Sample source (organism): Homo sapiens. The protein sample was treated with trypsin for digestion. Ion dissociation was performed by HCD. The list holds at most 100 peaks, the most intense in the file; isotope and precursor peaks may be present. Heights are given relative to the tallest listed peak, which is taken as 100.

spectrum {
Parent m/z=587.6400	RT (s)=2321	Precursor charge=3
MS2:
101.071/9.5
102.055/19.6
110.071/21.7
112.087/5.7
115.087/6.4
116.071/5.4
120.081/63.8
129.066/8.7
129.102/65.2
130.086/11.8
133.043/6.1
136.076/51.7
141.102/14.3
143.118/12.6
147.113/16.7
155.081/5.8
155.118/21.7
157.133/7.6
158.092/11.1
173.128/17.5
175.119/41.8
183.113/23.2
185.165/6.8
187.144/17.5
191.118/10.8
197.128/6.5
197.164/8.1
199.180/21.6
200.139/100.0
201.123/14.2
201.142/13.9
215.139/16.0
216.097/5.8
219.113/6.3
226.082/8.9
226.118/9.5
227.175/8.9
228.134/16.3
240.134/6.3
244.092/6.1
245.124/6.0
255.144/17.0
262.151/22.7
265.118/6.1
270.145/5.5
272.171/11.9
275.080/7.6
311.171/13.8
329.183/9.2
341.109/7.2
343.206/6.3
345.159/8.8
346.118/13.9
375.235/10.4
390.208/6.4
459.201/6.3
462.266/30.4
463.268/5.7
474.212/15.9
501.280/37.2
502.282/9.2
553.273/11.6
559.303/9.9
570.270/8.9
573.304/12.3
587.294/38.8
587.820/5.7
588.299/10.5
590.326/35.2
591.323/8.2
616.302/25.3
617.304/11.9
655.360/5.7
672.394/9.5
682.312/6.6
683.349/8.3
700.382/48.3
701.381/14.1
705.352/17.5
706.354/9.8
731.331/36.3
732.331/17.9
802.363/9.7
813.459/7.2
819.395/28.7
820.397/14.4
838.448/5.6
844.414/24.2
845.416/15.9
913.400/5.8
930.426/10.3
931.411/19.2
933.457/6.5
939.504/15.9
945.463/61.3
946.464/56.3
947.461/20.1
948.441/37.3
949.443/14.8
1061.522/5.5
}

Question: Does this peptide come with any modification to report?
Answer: Yes, modified as follows: carbamidomethylation on C3.

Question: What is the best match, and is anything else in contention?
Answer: KNC(cam)AILIENDQSISR, confident

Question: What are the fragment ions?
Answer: 101.071: Q immonium, 102.055: E immonium, 112.087: R-NH3 immonium, 133.043: C(cam) immonium, 158.092: y1-NH3, 175.119: y1, 226.118: b2-NH3, 245.124: y2-NH3, 262.151: y2, 311.171: int. QSI-H2O, 329.183: int. QSI, 345.159: int. C(cam)AI, 346.118: int. NC(cam)A, 375.235: y3, 459.201: int. NC(cam)AI, 462.266: y4, 463.268: y4 isotope, 474.212: b4, 570.270: b5-NH3, 573.304: y5-NH3, 590.326: y5, 683.349: b6-NH3, 700.382: b6, 701.381: b6 isotope, 705.352: y6, 706.354: y6 isotope, 802.363: y7-NH3, 813.459: b7, 819.395: y7, 820.397: y7 isotope, 930.426: y8-H2O, 931.411: y8-NH3, 948.441: y8, 949.443: y8 isotope, 1061.522: y9

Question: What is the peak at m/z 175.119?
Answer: m/z 175.119 is identified as y1, representing the last residue (R), charge 1+.